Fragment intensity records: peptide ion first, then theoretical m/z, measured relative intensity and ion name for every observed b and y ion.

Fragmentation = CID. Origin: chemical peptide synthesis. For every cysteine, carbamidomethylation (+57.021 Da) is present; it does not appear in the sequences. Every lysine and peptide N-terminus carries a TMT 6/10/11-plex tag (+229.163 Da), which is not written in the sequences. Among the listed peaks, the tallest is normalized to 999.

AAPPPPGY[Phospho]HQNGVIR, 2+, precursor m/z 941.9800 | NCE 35
288.203 20 y2+
301.207 180 b1+
372.244 629 b2+
387.271 20 y3+
412.230 10 y7++
444.293 30 y4+
469.297 110 b3+
533.745 20 y8++
558.336 60 y5+
562.256 140 y9++
566.350 60 b4+
599.286 20 b9++
610.782 70 y10++
659.309 370 y11++
663.403 70 b5+
686.394 90 y6+
707.835 360 y12++
720.337 30 b11++
748.848 80 b12++
756.361 709 y13++
760.456 90 b6+
791.880 250 y14++
798.382 70 b13++
817.477 90 b7+
823.453 120 y7+
854.924 160 b14++
1060.507 60 b8+
1066.483 20 y8+
1123.504 70 y9+
1197.566 40 b9+
1220.557 120 y10+
1317.610 340 y11+
1325.624 30 b10+
1414.663 350 y12+
1439.667 40 b11+
1496.688 10 b12+
1511.715 999 y13+
1582.753 80 y14+
1708.841 90 b14+

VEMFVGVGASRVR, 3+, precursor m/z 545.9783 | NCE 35
175.119 160 y1+
259.164 10 y4++
274.187 70 y2+
323.193 120 y6++
329.239 70 b1+
372.727 150 y7++
401.238 320 y8++
430.288 30 y3+
450.772 110 y9++
458.281 260 b2+
517.320 110 y4+
588.358 130 y5+
589.322 819 b3+
589.827 350 y11++
645.379 669 y6+
654.348 370 y12++
681.874 759 b11++
731.408 999 b12++
736.390 939 b4+
744.448 80 y7+
801.469 210 y8+
835.459 310 b5+
892.480 779 b6+
900.537 30 y9+
991.548 60 b7+
1048.570 40 b8+
1119.607 20 b9+
1178.646 10 y11+

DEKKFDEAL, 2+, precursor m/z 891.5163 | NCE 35
345.197 20 b1+
474.240 10 b2+
594.881 30 b4++
654.900 60 y7++
668.416 40 b5++
719.421 260 y8++
725.929 999 b6++
790.450 200 b7++
825.969 160 b8++
831.498 10 b3+
951.535 10 y6+
1308.793 20 y7+
1437.835 20 y8+

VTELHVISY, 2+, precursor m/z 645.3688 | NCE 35
269.113 20 y2+
382.197 20 y3+
405.240 689 b5++
454.774 999 b6++
481.266 10 y4+
511.316 639 b7++
554.832 440 b8++
559.329 80 b3+
618.325 60 y5+
672.413 130 b4+
731.409 20 y6+
809.472 90 b5+
908.540 110 b6+

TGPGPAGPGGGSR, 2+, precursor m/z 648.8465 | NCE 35
262.151 10 y2+
319.172 20 y3+
331.218 390 b1+
376.194 60 y4+
378.193 30 y9++
388.239 400 b2+
406.704 10 y10++
433.215 110 y5+
455.230 70 y11++
483.741 40 y12++
485.292 40 b3+
530.268 230 y6+
542.314 330 b4+
587.290 340 y7+
639.366 779 b5+
658.327 60 y8+
710.403 599 b6+
755.379 370 y9+
767.425 679 b7+
812.401 170 y10+
864.478 50 b8+
909.454 799 y11+
921.499 150 b9+
966.475 999 y12+
978.521 110 b10+
1035.542 80 b11+
1122.574 210 b12+

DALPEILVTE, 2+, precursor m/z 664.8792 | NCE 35
249.108 400 y2+
348.177 89 y3+
461.261 133 y4+
529.318 200 b3+
574.345 44 y5+
755.414 67 b5+
800.440 200 y7+
868.498 355 b6+
981.582 378 b7+
1080.650 999 b8+

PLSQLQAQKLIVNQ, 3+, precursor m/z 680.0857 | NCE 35
261.119 80 y2+
360.188 60 y3+
440.307 10 b2+
473.272 30 y4+
536.340 10 y7++
571.858 20 y8++
586.356 50 y5+
635.888 30 y9++
655.398 30 b4+
726.951 110 b9++
756.459 10 y11++
768.482 20 b5+
783.493 220 b10++
840.035 669 b11++
889.569 999 b12++
896.540 20 b6+
943.614 20 y6+
946.590 180 b13++

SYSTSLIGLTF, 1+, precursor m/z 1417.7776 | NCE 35
480.266 40 b2+
567.298 60 b3+
668.345 100 b4+
755.377 330 b5+
868.461 659 b6+
981.545 999 b7+
1038.567 729 b8+
1151.651 849 b9+
1252.699 569 b10+

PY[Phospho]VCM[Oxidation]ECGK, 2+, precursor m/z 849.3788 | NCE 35
327.223 10 b1+
361.689 30 y4++
376.276 629 y1+
433.297 330 y2+
435.207 20 y5++
515.222 50 y6++
564.756 70 y7++
570.253 310 b2+
593.328 999 y3+
669.321 400 b3+
686.271 150 y8++
722.370 500 y4+
829.352 519 b4+
869.406 230 y5+
976.387 210 b5+
1029.437 300 y6+
1105.430 330 b6+
1128.505 250 y7+
1265.460 280 b7+
1322.482 240 b8+
1371.535 50 y8+

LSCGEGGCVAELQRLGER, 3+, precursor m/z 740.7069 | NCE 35
315.688 70 y5++
343.254 120 b1+
361.183 60 y3+
379.717 20 y6++
430.286 70 b2+
436.259 170 y7++
474.267 120 y4+
500.780 20 y8++
536.299 30 y9++
585.833 30 y10++
590.317 90 b3+
630.368 20 y5+
647.338 80 b4+
665.848 30 y11++
694.359 40 y12++
722.870 280 y13++
758.427 30 y6+
776.381 340 b5+
787.391 40 y14++
815.902 90 y15++
833.402 90 b6+
871.511 40 y7+
873.927 130 b14++
890.424 140 b7+
895.917 80 y16++
930.469 170 b15++
939.433 739 y17++
958.980 260 b16++
1000.553 30 y8+
1023.501 999 b17++
1050.455 180 b8+
1071.591 10 y9+
1149.523 70 b9+
1220.560 50 b10+
1349.603 90 b11+
1462.687 20 b12+

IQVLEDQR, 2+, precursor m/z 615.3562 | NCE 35
303.178 589 y2+
343.254 40 b1+
418.204 30 y3+
471.313 30 b2+
570.381 50 b3+
660.331 20 y5+
683.465 50 b4+
759.400 20 y6+
812.508 90 b5+
887.458 50 y7+
927.535 999 b6+
1055.593 30 b7+

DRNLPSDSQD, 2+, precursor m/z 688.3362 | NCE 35
345.197 40 b1+
413.243 20 b5++
456.759 20 b6++
501.298 20 b2+
514.272 999 b7++
557.788 40 b8++
615.341 40 b3+
621.817 170 b9++
648.247 180 y6+
728.425 90 b4+
761.331 30 y7+
1027.537 20 b7+
1031.475 40 y9+

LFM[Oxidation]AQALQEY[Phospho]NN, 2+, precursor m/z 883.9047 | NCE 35
247.104 10 y2+
343.254 60 b1+
490.133 190 y3+
619.176 220 y4+
637.358 210 b3+
708.395 140 b4+
747.234 400 y5+
836.454 599 b5+
860.319 420 y6+
907.491 380 b6+
931.356 210 y7+
1020.575 999 b7+
1059.414 10 y8+
1130.451 80 y9+
1148.634 909 b8+
1277.487 360 y10+
1424.555 50 y11+
1520.706 150 b10+